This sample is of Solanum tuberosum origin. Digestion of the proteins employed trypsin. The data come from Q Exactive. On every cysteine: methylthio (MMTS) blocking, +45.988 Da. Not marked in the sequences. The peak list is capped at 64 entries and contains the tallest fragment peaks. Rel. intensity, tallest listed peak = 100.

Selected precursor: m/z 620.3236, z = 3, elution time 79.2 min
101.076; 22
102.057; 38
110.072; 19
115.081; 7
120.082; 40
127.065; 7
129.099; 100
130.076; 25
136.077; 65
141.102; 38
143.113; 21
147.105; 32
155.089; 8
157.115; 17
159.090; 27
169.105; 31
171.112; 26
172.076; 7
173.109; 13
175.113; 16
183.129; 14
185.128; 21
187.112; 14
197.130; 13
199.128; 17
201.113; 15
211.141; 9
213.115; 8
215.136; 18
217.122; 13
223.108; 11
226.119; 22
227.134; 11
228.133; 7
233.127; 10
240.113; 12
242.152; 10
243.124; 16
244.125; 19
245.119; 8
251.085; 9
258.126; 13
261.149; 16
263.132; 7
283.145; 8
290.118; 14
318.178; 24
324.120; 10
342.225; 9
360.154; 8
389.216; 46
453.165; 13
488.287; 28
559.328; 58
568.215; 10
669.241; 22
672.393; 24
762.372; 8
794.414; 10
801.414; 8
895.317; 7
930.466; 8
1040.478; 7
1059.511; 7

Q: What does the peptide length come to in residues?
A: Residues: 17.

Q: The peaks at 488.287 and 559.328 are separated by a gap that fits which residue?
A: The spacing of 71.041 matches alanine (A), whose residue mass is 71.037.

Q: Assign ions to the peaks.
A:
mz,ion
559.328,y6
389.216,y4
120.082,immonium F
102.057,immonium E
141.102,a2
488.287,y5
318.178,y3
672.393,y7
244.125,y2-NH3
242.152,int AVA
930.466,b8
801.414,b7
1059.511,b9

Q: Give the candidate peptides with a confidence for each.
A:
#1 APFDKELEEQIAVAGNK	confident, 99%